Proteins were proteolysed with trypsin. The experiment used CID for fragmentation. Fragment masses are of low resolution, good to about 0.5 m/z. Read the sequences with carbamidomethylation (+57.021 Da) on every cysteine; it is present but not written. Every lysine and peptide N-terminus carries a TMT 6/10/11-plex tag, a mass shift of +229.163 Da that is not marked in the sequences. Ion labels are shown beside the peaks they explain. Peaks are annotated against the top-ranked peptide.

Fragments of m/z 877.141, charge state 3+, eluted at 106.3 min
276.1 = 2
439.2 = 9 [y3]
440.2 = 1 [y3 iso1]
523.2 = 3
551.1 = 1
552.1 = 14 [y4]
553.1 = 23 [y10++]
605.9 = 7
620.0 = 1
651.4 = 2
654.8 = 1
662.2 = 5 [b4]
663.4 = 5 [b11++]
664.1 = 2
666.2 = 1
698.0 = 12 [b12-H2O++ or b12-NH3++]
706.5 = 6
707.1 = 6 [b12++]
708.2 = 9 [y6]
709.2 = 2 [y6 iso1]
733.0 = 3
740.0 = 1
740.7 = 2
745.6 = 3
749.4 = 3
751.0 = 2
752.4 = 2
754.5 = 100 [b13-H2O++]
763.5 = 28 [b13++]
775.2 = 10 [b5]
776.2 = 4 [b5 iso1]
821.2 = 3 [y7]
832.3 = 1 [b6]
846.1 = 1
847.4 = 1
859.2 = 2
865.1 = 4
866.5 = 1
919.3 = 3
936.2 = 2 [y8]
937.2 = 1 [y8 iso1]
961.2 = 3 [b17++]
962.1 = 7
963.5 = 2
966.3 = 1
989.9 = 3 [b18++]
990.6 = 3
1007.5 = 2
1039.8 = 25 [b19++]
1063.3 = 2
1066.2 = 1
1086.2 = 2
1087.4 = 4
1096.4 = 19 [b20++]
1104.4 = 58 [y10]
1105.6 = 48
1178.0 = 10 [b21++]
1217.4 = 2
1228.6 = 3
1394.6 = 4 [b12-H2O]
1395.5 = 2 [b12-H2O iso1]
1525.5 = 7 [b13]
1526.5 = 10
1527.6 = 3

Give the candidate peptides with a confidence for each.
GVYIIGSSGFDSIPADLGVLYTR
Confidence: 99%

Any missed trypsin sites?
The peptide contains none.

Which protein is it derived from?
Saccharopine dehydrogenase-like oxidoreductase (Sccpdh, Q8R127), residues 145 to 167.